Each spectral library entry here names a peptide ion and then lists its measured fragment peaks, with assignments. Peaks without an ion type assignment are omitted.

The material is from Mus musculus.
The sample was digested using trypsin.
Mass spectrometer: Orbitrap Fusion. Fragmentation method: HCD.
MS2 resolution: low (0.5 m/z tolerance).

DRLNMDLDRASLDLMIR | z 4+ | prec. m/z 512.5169
mz 175.15 intensity 20 = y1
mz 266.83 intensity 7 = y4++
mz 272.14 intensity 8 = b2
mz 288.21 intensity 34 = y2
mz 385.28 intensity 8 = b3
mz 419.27 intensity 57 = y3
mz 420.27 intensity 17 = y3 iso1
mz 499.28 intensity 40 = b4
mz 500.40 intensity 15 = b4 iso1
mz 532.35 intensity 29 = y4
mz 538.06 intensity 11 = y9++
mz 595.49 intensity 24 = y10++
mz 630.44 intensity 22 = b5 or y5-NH3
mz 644.51 intensity 30 = b11++
mz 647.39 intensity 21 = y5
mz 652.04 intensity 47 = y11++
mz 709.59 intensity 43 = y12++
mz 745.41 intensity 18 = b6
mz 758.63 intensity 100 = b13++
mz 815.19 intensity 14 = b14++
mz 918.57 intensity 1 = y8
mz 973.38 intensity 2 = b8
mz 1129.53 intensity 1 = b9
Certainty: 0.99

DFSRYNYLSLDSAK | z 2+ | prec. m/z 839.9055
mz 129.18 intensity 100 = y1-H2O
mz 136.14 intensity 34 = Y immonium
mz 147.21 intensity 65 = y1
mz 201.18 intensity 26 = y2-NH3
mz 218.19 intensity 44 = y2
mz 235.22 intensity 31 = a2
mz 245.13 intensity 30 = b2-H2O
mz 305.22 intensity 47 = y3
mz 420.28 intensity 27 = y4
mz 620.39 intensity 39 = y6
mz 782.64 intensity 72 = y13++
mz 946.51 intensity 29 = b7
mz 1059.52 intensity 42 = b8
mz 1146.56 intensity 24 = b9
mz 1259.63 intensity 20 = b10
mz 1374.66 intensity 38 = b11
mz 1375.63 intensity 26 = b11 iso1
Certainty: 0.99

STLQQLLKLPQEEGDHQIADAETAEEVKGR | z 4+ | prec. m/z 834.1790
mz 161.06 intensity 10 = a2
mz 189.07 intensity 14 = b2
mz 232.10 intensity 20 = y2
mz 284.13 intensity 26 = b3-H2O
mz 359.29 intensity 17 = y6++
mz 360.23 intensity 15 = y3
mz 394.83 intensity 17 = y7++
mz 430.21 intensity 11 = b4
mz 445.40 intensity 34 = y8++
mz 459.32 intensity 23 = y4
mz 545.40 intensity 12 = y10++
mz 552.31 intensity 15 = y15+++
mz 558.23 intensity 15 = b5
mz 588.38 intensity 34 = y5
mz 589.38 intensity 9 = y5 iso1
mz 609.55 intensity 11 = y17+++
mz 638.53 intensity 16 = y12++
mz 671.31 intensity 17 = b6
mz 717.42 intensity 34 = y6
mz 759.17 intensity 40 = y14++
mz 770.63 intensity 100 = y21+++
mz 788.48 intensity 39 = y7
mz 808.39 intensity 40 = y22+++
mz 850.85 intensity 39 = y23+++
mz 889.42 intensity 46 = y8
mz 926.41 intensity 35 = y25+++
mz 969.11 intensity 44 = y26+++ or y18-H2O++
mz 1011.80 intensity 23 = y27+++
mz 1025.61 intensity 31 = b9
mz 1026.67 intensity 18 = b9 iso1
mz 1042.69 intensity 24 = y19++
mz 1049.57 intensity 20 = y28+++
mz 1123.02 intensity 16 = b20++
mz 1146.18 intensity 10 = y21-H2O++
mz 1155.22 intensity 70 = y21++
mz 1158.81 intensity 32 = b21++
mz 1211.71 intensity 14 = y22++
mz 1223.28 intensity 36 = b22++
mz 1273.89 intensity 13 = b23++
mz 1275.60 intensity 19 = y12
Certainty: 0.99

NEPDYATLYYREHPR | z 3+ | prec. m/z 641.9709
mz 157.06 intensity 3 = y1-H2O
mz 175.19 intensity 3 = y1
mz 216.11 intensity 16 = a2
mz 226.13 intensity 7 = b2-H2O
mz 244.12 intensity 8 = b2
mz 409.25 intensity 4 = y3
mz 538.49 intensity 2 = y4
mz 561.15 intensity 28 = y13+++
mz 567.60 intensity 3 = y8++
mz 618.05 intensity 9 = y9++
mz 653.50 intensity 13 = y10++
mz 735.12 intensity 33 = y11++
mz 792.71 intensity 27 = y12++
mz 832.07 intensity 4 = y13-H2O++
mz 841.17 intensity 100 = y13++
Certainty: 0.99

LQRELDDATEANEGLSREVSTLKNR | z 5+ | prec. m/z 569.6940
mz 175.13 intensity 19 = y1
mz 200.12 intensity 42 = b3++
mz 242.12 intensity 14 = b2
mz 370.39 intensity 9 = a3
mz 378.48 intensity 9 = b6++
mz 398.33 intensity 9 = b3
mz 417.21 intensity 19 = y3
mz 435.90 intensity 41 = b7++
mz 453.98 intensity 19 = y12+++
mz 499.39 intensity 18 = a4
mz 535.34 intensity 33 = y14+++
mz 559.08 intensity 81 = y15+++
mz 566.33 intensity 48 = p-H2O^5
mz 595.64 intensity 51 = y10++
mz 601.89 intensity 27 = y16+++
mz 635.60 intensity 29 = y17+++
mz 652.12 intensity 39 = y11++
mz 680.63 intensity 100 = y12++
mz 718.37 intensity 27 = y6
mz 744.74 intensity 41 = y13++
mz 755.44 intensity 27 = b6
mz 802.08 intensity 65 = y14++
mz 837.73 intensity 83 = y15++
mz 870.50 intensity 46 = b7
mz 871.50 intensity 23 = b7 iso1
mz 901.89 intensity 16 = y16++
mz 941.51 intensity 31 = b8
mz 942.46 intensity 15 = b8 iso1
mz 952.60 intensity 13 = y17++
mz 1042.63 intensity 5 = b9
mz 1107.56 intensity 2 = b20++
Certainty: 0.99